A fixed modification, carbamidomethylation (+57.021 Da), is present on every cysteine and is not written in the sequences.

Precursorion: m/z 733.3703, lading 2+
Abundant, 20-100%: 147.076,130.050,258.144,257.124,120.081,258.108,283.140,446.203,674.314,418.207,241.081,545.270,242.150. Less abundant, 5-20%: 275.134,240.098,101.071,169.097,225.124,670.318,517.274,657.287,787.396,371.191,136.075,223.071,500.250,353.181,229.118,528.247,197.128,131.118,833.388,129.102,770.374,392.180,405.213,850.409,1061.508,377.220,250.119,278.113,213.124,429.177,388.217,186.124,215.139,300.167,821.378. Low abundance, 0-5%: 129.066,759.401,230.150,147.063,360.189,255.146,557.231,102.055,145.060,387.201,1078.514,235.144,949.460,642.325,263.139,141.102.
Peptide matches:
- SGLFPANYVELQQ	near certain, 99%
Modified residues: none | Molecular formula: C67H100N16O21 | Theoretical neutral mass: 1464.7249 Da | Precursor mass error: +0.8 ppm | Bond coverage: 8 of 12 | From protein: SH3 domain-containing protein (DPMN_053026, A0A9D4CMY5) | Position in protein: 551-563 | Organism: Dreissena polymorpha | Neutral mass: 1464.726 Da | Residues whose order the peaks leave open: S1-G2, P5-Y8
Peak annotations:
y1 +Q	147.076
y2 +Q	275.134
y3 +L	388.217
y9	1061.508
b2 +SG	145.060
b3 +L	258.144
b4 +F	405.213
b8	850.409
b9 +V	949.460
b10 +E	1078.514
y1-H2O	129.066
y1-NH3	130.050
y2-H2O	257.124
y2-NH3	258.108
y3-NH3	371.191
b4-H2O	387.201
b7-NH3	670.318
b8-NH3	833.388
a3	230.150
a4	377.220
int PA-CO	141.102
int PA	169.097
int VE	229.118
int YV-CO	235.144
int LQ	242.150
int NY-CO	250.119
int YV	263.139
int NY	278.113
int PAN	283.140
int YVE	392.180
int PANY	446.203
int PANYV	545.270
int PANYVE	674.314
Imm-Q	101.071
Imm-E	102.055
Imm-F	120.081
Imm-Y	136.075

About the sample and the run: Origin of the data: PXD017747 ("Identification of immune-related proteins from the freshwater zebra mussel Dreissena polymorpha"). This one is from Dreissena polymorpha. Protease for the digest: trypsin. MS used: Q Exactive HF.